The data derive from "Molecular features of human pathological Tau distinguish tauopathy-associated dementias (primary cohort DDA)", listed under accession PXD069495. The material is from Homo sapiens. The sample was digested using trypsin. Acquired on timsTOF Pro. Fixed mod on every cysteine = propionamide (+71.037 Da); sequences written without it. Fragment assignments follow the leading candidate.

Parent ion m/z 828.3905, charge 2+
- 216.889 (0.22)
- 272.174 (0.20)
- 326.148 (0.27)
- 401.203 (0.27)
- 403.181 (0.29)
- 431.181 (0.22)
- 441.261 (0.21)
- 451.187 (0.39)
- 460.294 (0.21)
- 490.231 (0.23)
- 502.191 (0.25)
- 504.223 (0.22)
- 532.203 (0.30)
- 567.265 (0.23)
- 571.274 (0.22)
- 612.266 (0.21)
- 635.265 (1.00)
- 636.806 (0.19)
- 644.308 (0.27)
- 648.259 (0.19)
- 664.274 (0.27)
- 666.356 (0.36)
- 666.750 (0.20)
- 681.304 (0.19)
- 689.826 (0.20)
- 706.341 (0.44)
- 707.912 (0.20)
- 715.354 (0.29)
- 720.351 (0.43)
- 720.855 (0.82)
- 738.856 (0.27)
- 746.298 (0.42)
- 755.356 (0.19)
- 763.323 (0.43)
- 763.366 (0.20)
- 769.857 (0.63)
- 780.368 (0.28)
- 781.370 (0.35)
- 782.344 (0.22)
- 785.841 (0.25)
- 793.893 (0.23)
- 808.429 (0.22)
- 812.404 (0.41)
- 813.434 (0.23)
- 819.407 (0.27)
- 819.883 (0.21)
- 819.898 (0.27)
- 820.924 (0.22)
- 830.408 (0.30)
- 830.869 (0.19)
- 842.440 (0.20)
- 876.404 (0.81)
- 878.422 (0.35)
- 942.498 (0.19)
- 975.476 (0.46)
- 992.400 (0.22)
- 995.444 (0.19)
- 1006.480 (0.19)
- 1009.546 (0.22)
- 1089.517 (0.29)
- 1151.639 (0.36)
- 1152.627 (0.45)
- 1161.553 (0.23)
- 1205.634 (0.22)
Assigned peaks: 635.265 = y5+; 763.323 = y6+ +Q; 876.404 = y7+ +L; 975.476 = y8+ +V; 1089.517 = y9+ +N; 567.265 = b5+; 681.304 = b6+ +N; 780.368 = b7+ +V; 746.298 = y6-NH3+; 812.404 = y7-CH4SO+; 664.274 = b6-NH3+; 819.883 = prec-NH3++
Putative IDs:
1) FFNSANVLQGFQM(ox)H | fairly confident
Formula: C75H106N20O21S
Calculated monoisotopic mass: 1654.7562 Da
Precursor mass error: +6.2 ppm
Intensity explained: 26%
Source protein: MAP kinase-activating death domain protein (MADD, Q8WXG6)
Residues: 496-509
Neutral mass: 1654.766 Da
Termini: one end was not made by the enzyme